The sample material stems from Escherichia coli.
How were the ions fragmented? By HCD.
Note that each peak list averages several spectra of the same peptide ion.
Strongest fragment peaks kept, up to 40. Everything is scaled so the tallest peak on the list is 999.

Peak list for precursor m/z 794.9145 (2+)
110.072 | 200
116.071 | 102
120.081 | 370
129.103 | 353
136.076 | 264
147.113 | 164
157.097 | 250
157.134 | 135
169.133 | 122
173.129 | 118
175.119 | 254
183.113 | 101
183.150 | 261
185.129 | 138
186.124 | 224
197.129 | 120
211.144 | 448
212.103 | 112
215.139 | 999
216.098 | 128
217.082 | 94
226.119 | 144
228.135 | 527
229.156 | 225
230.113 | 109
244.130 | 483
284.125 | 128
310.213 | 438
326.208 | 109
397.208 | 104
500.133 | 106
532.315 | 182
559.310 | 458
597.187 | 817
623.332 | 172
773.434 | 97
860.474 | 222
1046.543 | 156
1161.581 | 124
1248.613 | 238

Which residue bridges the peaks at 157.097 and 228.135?
A residue mass of 71.037, that of alanine (A), matches the observed gap of 71.038.

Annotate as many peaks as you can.
147.113 = y1 | 559.310 = y5 | 860.474 = y8 | 1161.581 = y10 | 1248.613 = y11 | 157.097 = b2 | 228.135 = b3 | 129.103 = a2

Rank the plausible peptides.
{"GVALSDWSTLPDSLK": 0.99}

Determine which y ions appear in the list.
y1, y5, y8, y10 and y11.